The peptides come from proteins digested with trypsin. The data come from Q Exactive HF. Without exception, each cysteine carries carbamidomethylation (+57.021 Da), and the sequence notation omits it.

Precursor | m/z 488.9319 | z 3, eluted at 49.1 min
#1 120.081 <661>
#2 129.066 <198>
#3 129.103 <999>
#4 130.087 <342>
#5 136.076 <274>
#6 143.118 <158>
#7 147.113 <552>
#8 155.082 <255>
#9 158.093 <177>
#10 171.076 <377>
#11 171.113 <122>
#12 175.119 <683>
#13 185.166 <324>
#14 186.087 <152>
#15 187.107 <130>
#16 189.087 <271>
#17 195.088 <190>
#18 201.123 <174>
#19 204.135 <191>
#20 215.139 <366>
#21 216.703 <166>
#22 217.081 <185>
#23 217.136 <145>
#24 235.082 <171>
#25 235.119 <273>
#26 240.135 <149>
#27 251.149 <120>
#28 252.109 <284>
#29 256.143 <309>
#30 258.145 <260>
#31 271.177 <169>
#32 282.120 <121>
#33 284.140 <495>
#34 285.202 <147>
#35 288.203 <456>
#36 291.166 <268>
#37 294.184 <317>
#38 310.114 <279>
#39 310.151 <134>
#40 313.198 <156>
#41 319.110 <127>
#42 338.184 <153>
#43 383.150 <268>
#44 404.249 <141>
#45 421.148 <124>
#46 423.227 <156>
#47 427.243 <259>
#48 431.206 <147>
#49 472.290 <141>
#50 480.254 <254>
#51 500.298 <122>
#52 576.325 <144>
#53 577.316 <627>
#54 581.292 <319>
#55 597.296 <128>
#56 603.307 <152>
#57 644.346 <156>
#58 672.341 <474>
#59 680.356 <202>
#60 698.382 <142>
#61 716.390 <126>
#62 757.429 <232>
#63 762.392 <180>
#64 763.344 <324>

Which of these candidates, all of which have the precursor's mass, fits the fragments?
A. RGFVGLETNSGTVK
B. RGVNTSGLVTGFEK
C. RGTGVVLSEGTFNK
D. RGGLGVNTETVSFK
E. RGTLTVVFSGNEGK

B; RGVNTSGLVTGFEK.

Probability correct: 99%
Assigned peaks:
120.08 → immonium F
129.10 → y1-18
130.09 → y1-17
147.11 → y1
258.15 → y2-18
285.20 → a3
313.20 → b3
423.23 → y3
427.24 → b4
480.25 → y4
581.29 → y5
644.35 → a7
672.34 → b7
680.36 → y6